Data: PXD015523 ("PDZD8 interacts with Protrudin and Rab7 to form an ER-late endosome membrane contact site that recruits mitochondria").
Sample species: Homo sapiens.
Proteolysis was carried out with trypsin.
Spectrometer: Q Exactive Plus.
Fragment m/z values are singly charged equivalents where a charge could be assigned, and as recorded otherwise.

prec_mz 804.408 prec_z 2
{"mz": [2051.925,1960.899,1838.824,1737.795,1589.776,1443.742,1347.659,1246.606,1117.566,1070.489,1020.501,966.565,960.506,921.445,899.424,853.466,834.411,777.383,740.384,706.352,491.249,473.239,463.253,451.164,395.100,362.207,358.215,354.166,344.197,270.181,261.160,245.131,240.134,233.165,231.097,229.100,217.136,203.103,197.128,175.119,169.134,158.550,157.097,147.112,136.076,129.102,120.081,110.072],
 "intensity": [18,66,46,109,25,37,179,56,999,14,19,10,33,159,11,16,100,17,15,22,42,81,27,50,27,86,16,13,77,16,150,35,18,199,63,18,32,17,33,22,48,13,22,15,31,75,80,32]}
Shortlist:
- FITEPVSGAEMGTLR - 99%
Mods: none
Theoretical neutral mass: 1606.8025 Da
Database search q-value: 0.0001
Protein: Cingulin (CGN, Q9P2M7)
Species: Homo sapiens
Order not fixed by the main ion series: F1-I2, P5-V6, E10-L14
Interpreted peaks:
ion	m/z
F immonium	120.081
int PV-CO	169.134
y1	175.119
int PV	197.128
int TE-CO	203.103
int TE	231.097
a2	233.165
b2	261.160
b3-H2O	344.197
b3	362.207
a4	463.253
b4-H2O	473.239
b4	491.249
y6	706.352
y7	777.383
y8	834.411
y9	921.445
y11	1117.566
y12	1246.606
y13	1347.659